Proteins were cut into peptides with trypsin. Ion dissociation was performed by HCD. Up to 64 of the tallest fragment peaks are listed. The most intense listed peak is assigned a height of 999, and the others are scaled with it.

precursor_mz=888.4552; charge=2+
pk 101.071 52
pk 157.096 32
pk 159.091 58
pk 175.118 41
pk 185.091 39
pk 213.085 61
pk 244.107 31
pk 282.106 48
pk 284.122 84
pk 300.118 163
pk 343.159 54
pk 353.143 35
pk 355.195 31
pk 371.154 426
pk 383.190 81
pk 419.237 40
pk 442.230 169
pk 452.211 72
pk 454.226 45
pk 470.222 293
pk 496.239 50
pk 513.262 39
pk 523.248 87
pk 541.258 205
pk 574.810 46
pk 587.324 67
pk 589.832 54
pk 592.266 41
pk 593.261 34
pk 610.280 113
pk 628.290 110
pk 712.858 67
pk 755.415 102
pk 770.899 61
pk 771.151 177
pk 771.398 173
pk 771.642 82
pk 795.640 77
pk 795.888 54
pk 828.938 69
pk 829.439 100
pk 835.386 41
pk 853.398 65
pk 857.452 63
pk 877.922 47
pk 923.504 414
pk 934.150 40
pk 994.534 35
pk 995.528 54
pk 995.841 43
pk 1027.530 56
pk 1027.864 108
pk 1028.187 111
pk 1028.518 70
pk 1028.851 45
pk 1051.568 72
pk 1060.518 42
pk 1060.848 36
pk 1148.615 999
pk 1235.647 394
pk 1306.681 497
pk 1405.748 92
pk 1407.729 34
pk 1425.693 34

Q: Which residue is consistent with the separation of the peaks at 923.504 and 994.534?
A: The gap is 71.030, which matches alanine (A), residue mass 71.037.

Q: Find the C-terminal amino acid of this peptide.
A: R, that is, arginine.

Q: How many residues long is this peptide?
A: Residue count: 19.

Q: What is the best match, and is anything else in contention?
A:
1. SPDAVASPGAPAPAPAPFR: 99%

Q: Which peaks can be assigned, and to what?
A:
  157.096 a2
  175.118 y1
  185.091 b2
  213.085 internal PD
  282.106 b3-H2O
  284.122 internal PDA
  300.118 b3
  343.159 a4
  353.143 b4-H2O
  355.195 internal VASP
  371.154 b4
  383.190 internal PDAV
  419.237 y3
  442.230 a5
  452.211 b5-H2O
  454.226 internal PDAVA
  470.222 b5
  513.262 a6
  523.248 b6-H2O
  541.258 b6
  574.810 y12^2
  587.324 y5
  610.280 b7-H2O
  628.290 b7
  755.415 y7
  835.386 b10-H2O
  853.398 b10
  923.504 y9
  994.534 y10
  1051.568 y11
  1148.615 y12
  1235.647 y13
  1306.681 y14
  1405.748 y15

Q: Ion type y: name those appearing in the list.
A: y1, y3, y5, y7, y9, y10, y11, y12, y13, y14 and y15.

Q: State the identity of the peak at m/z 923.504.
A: m/z 923.504 is due to y9, that is, the last 9 residues (PAPAPAPFR), charge 1+.

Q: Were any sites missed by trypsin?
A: Zero missed sites.